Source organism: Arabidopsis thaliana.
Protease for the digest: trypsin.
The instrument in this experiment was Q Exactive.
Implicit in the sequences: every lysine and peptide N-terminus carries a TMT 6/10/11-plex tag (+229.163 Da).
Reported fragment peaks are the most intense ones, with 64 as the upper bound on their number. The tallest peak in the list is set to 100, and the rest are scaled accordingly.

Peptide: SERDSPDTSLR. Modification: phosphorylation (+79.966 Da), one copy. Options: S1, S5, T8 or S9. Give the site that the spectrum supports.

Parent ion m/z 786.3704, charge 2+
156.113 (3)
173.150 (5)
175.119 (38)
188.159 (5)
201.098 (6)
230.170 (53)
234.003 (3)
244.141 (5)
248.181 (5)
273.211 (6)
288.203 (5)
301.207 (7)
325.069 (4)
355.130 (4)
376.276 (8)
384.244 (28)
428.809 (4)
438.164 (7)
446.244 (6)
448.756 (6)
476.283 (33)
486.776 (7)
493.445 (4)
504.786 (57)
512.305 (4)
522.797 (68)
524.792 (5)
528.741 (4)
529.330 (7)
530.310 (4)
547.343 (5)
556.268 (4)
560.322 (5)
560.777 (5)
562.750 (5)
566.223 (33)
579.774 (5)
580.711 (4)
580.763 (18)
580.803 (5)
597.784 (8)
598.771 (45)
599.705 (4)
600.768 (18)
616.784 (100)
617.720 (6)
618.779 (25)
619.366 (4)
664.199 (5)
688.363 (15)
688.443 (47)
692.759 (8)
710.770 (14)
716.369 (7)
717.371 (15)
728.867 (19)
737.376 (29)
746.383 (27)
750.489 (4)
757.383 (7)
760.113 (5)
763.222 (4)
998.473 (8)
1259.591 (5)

For y4+ at 476.283 and y6+ at 688.363, S5 gives a match and placement on T8 gives none. The assignment to S5 agrees with b2+ at 446.244 and b4+ at 717.371, while the assignment to S1 does not. The assignment to S5 agrees with y4+ at 476.283 and y6+ at 688.363, while the assignment to S9 does not. The site turns out to be S5: SERDS[Phospho]PDTSLR.

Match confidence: secure
Peak assignments:
175.119,y1+
288.203,y2+
476.283,y4+
688.363,y6+
446.244,b2+
717.371,b4+
757.383,y7-H3PO4+
998.473,b7-H3PO4+
737.376,precursor-H3PO4++
230.170,cleaved tag